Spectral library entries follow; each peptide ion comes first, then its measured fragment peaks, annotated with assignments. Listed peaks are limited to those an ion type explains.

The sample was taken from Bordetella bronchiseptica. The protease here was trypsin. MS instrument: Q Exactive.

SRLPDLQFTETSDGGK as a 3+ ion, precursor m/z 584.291
(101.071 0.23) "immonium Q"
(102.055 0.08) "immonium E"
(120.081 1.00) "immonium F"
(129.102 0.46) "y1-18"
(130.086 0.09) "y1-17"
(147.113 0.16) "y1"
(185.091 0.05) "internal PD-28"
(201.123 0.19) "internal DL-28"
(204.133 0.03) "y2"
(213.087 0.12) "internal PD"
(227.114 0.07) "b2-17"
(229.118 0.05) "internal DL"
(244.139 0.08) "b2"
(261.155 0.24) "y3"
(357.223 0.04) "b3"
(376.185 0.06) "y4"
(463.213 0.16) "y5"
(564.263 0.17) "y6"
(569.303 0.60) "b5"
(675.293 0.05) "y7-18"
(682.390 0.26) "b6"
(693.303 0.15) "y7"
(794.351 0.18) "y8"
(810.448 0.24) "b7"
(941.419 0.16) "y9"
Posterior probability: 99%

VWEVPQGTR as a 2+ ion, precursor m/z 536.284
(101.072 0.06) "immonium Q"
(102.055 0.05) "immonium E"
(112.087 0.04) "immonium R-17"
(158.093 0.04) "y1-17"
(159.092 0.28) "immonium W"
(175.119 0.24) "y1"
(186.087 0.14) "internal QG"
(198.123 0.02) "internal PQ-28"
(201.124 0.04) "internal EV-28"
(226.119 0.13) "internal PQ"
(229.118 0.02) "internal EV"
(258.160 0.46) "a2"
(283.140 0.04) "internal PQG"
(286.156 0.56) "b2"
(288.134 0.05) "internal WE-28"
(316.130 0.19) "internal WE"
(316.164 0.03) "y3-17"
(333.189 0.04) "y3"
(384.190 0.02) "internal PQGT"
(415.198 0.19) "b3"
(444.220 0.03) "y4-17"
(461.246 0.05) "y4"
(514.270 0.02) "b4"
(540.292 0.03) "y5-18"
(541.275 0.12) "y5-17"
(558.300 1.00) "y5"
(640.342 0.02) "y6-17"
(657.369 0.34) "y6"
(768.396 0.08) "y7-18"
(786.411 0.80) "y7"
(972.482 0.08) "y8"
Posterior probability: 99%